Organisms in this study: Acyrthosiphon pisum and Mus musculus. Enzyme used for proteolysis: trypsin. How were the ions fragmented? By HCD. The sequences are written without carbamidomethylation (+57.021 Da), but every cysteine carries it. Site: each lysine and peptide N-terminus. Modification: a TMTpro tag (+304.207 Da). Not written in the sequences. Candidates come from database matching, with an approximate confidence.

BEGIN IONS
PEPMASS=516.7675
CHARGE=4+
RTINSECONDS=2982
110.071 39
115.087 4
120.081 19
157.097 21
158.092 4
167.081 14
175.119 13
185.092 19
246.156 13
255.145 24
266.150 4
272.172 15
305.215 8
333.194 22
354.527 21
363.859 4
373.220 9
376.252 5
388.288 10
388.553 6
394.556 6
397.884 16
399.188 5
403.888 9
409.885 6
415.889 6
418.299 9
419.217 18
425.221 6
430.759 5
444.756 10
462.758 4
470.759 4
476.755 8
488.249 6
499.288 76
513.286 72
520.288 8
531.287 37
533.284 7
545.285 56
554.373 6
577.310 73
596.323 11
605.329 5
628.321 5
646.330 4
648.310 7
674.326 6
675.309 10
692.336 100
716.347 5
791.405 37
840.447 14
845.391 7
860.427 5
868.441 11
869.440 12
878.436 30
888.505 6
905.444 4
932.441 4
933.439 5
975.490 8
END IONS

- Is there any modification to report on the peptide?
  The answer is yes: oxidation on M4.

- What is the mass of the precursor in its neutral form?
  Subtract 1.00728 from the m/z and multiply the result by 4: 2063.041 Da.

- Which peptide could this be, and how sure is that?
  ALRM(+15.99)CHPSVDGFTPR
Posterior probability: 99%

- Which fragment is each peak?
  692.336 → y6
577.310 → y5
545.285 → b6++
110.071 → immonium H
791.405 → y7
878.436 → y8
255.145 → y2-NH3
157.097 → internal-PS-CO
185.092 → internal-PS
120.081 → immonium F
272.172 → y2
167.081 → internal-PS-H2O
175.119 → y1
675.309 → y6-NH3
373.220 → y3
520.288 → y4
975.490 → y9
305.215 → whole tag
476.755 → b5++
425.221 → b8+++
488.249 → y9++
674.326 → y6-H2O
888.505 → b5-CH4SO
860.427 → y8-H2O
376.252 → b1
399.188 → internal-PSVD
628.321 → b8-H2O++
158.092 → y1-NH3
363.859 → b6+++

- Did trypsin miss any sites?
  1, after R3.